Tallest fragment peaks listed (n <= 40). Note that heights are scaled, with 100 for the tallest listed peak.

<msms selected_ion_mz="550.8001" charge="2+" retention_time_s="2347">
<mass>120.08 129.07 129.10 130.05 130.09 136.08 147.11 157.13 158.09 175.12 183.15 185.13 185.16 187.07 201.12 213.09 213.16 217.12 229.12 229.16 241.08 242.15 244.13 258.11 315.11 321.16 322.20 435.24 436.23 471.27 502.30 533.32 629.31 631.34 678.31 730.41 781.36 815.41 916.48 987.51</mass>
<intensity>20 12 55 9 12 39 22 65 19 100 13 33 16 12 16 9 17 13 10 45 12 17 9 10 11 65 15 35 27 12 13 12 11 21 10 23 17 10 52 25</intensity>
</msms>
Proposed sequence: LAGEVEVVER (0.99)
PTMs: none; Molecular formula: C47H81N13O17; Calculated monoisotopic mass: 1099.5873 Da; Matched intensity: 40%; Cleavages seen: 7 of 9; Precursor neutral mass: 1099.586 Da; Order not shown by the fragments: V7-E9
Annotation:
* 157.13 = a(2)
* 158.09 = y(1)-NH3
* 175.12 = y(1)
* 185.13 = b(2)
* 242.15 = b(3)
* 258.11 = internal AGE
* 502.30 = y(4)
* 631.34 = y(5)
* 730.41 = y(6)
* 916.48 = y(8)
* 987.51 = y(9)

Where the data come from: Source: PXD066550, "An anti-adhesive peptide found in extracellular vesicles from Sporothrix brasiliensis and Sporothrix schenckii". The biological source of the sample is Sporothrix sp. Enzyme used for proteolysis: trypsin. The fragmentation method was HCD, and the measurements were made on Orbitrap Exploris 480.